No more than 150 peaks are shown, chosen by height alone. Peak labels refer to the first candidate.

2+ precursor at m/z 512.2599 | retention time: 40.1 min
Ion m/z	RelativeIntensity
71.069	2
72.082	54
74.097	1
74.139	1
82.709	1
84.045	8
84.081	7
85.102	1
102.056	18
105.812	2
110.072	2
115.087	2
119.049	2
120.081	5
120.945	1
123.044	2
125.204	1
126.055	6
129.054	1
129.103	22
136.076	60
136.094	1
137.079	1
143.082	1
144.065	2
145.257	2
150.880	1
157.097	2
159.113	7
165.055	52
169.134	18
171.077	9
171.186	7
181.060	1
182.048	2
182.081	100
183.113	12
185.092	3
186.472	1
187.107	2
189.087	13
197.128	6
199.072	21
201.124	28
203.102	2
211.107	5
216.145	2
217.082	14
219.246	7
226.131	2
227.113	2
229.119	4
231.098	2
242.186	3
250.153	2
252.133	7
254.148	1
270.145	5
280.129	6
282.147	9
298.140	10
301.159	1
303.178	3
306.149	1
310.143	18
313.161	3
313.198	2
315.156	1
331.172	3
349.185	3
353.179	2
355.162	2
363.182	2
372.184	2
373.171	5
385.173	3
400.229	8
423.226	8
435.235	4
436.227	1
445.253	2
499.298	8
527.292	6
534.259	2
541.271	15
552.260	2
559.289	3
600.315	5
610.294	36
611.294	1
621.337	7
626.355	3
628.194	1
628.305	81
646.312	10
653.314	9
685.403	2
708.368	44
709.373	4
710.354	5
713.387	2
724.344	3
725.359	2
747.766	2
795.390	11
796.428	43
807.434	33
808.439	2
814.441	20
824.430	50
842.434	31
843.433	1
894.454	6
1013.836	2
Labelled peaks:
- y1+ +Y, 182.081
- y5+, 621.337
- y6+ +S, 708.368
- y7+ +V, 807.434
- y8+ +S, 894.454
- b2+ +ES, 217.082
- b5+ +VSR, 559.289
- b6+ +S, 646.312
- b7++ +P, 372.184
- b8+ +V, 842.434
- b2-H2O+, 199.072
- b3-H2O+, 298.140
- b4-H2O+, 385.173
- b5-H2O+, 541.271
- b6-H2O+, 628.305
- b7-H2O+, 725.359
- b7-H2O++, 363.182
- b8-H2O+, 824.430
- a1+, 102.056
- a2+, 189.087
- a8+, 814.441
- int(SP-CO), 157.097
- int(SV-CO), 159.113
- int(PV-CO), 169.134
- int(SP), 185.092
- int(SV), 187.107
- int(PV), 197.128
- int(SRS-H2O), 313.161
- int(SRS), 331.172
- Imm-V, 72.082
- Imm-E-H2O, 84.045
- Imm-Y, 136.076
- Imm-Y 13C, 137.079
- y6+ 13C, 709.373
- y7+ 13C, 808.439
- b8+ 13C, 843.433
Interpretation: ESVSRSPVY (confidence 99%)
Modified residues: none; Molecular formula: C44H70N12O16; Precursor mass error: +1.9 ppm; Bond coverage: 8 of 8; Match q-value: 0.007; From protein: Multidrug resistance-associated protein 1 (ABCC1, P33527); Position in protein: 1144-1152; Order not shown by the fragments: none

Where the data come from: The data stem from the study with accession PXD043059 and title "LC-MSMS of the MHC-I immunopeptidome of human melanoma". Taxon: Homo sapiens. Sample conditions: extract: MHC class I immunoprecipitated peptides. Which protease was used? None; the peptides were measured undigested. Acquisition instrument: orbitrap.